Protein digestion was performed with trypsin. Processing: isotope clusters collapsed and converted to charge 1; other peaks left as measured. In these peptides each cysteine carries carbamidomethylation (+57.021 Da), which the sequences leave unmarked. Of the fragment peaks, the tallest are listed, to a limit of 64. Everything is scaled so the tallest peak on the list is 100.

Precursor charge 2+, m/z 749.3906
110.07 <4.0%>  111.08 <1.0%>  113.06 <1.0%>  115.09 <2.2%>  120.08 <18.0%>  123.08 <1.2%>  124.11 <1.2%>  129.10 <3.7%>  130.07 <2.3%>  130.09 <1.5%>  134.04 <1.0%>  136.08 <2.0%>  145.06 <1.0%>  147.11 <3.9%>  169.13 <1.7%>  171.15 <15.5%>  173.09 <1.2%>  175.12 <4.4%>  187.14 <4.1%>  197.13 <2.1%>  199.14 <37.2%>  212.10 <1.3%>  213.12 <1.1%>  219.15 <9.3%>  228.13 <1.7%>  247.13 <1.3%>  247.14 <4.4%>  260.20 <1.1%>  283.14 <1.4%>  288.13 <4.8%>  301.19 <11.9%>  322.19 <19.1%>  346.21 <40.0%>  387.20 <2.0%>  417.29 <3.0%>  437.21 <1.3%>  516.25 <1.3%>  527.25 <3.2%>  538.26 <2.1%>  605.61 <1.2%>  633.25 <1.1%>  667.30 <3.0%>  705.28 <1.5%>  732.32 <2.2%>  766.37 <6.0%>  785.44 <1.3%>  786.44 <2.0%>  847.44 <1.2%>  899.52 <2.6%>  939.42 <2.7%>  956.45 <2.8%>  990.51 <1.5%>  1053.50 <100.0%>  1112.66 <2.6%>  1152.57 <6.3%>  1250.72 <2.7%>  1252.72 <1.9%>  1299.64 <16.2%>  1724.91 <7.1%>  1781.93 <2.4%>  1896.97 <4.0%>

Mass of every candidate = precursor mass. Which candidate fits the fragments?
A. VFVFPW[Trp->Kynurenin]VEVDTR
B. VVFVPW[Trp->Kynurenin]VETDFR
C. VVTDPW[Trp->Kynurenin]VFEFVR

Option B.

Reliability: good, 90%
Ions assigned: immonium F (120.08), internal VP-CO (169.13), a2 (171.15), y1 (175.12), internal VP (197.13), b2 (199.14), internal VF-CO (219.15), internal VF (247.14), internal PW[Trp->Kynurenin] (288.13), y2 (322.19), b3 (346.21), internal VPW[Trp->Kynurenin] (387.20), y3 (437.21), internal PW[Trp->Kynurenin]VE (516.25), y8++ (527.25), y4 (538.26), y5 (667.30), internal PW[Trp->Kynurenin]VETD (732.32), y6 (766.37), y7-NH3 (939.42), y7 (956.45), y8 (1053.50), y9 (1152.57), y10 (1299.64)